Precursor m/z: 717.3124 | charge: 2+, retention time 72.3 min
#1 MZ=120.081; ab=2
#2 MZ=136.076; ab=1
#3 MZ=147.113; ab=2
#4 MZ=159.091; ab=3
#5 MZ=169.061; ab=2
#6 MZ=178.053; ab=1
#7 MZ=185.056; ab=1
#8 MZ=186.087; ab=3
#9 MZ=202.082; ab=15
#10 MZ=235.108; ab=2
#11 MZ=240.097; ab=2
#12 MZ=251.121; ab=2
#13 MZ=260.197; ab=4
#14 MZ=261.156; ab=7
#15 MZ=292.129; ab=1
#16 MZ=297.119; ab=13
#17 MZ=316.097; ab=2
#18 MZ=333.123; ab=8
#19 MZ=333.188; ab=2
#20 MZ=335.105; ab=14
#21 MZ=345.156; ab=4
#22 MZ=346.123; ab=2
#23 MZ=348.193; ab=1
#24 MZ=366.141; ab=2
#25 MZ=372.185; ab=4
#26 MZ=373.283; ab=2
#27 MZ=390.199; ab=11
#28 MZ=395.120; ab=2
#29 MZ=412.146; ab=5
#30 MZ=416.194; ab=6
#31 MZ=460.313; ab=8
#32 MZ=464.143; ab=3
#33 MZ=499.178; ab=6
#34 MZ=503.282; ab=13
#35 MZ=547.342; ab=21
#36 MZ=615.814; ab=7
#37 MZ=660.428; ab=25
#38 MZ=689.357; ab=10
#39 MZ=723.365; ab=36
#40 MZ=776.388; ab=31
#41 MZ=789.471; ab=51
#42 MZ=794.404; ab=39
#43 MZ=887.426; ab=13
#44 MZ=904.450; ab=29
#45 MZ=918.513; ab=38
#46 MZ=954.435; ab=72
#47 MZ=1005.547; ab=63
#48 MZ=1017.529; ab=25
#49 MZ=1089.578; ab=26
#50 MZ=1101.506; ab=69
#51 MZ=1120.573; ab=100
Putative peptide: SNMFC[Carbamidomethyl]AGYLEGGK
Posterior probability: 99%
Modified residues: carbamidomethylation on C5
Molecular formula: C61H92N16O20S2
Calculated mass: 1432.6115 Da
Precursor mass error: -0.9 ppm
Share of listed intensity explained: 39%
Backbone bonds with an ion: 9 of 12
Measured neutral mass: 1432.610 Da
Cleavage: one end was not made by the enzyme
Peaks accounted for:
- 120.081: immonium F
- 136.076: immonium Y
- 147.113: y1+
- 185.056: b2-NH3+
- 202.082: b2+
- 261.156: y3+
- 292.129: internal AGY
- 316.097: b3-NH3+
- 333.123: b3+
- 372.185: y4-H2O+
- 390.199: y4+
- 503.282: y5+
- 723.365: y7+
- 776.388: y8-H2O+
- 794.404: y8+
- 954.435: y9+
- 1101.506: y10+

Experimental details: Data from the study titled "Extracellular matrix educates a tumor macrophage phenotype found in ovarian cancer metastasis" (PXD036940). The biological material was derived from Homo sapiens. Conditions of this sample: clinical group: ovarian cancer metastasis; extract: ECM enrichment, urea solubilization, trypsin digest. Protease: trypsin. The mass spectrometer used for acquisition was Q Exactive.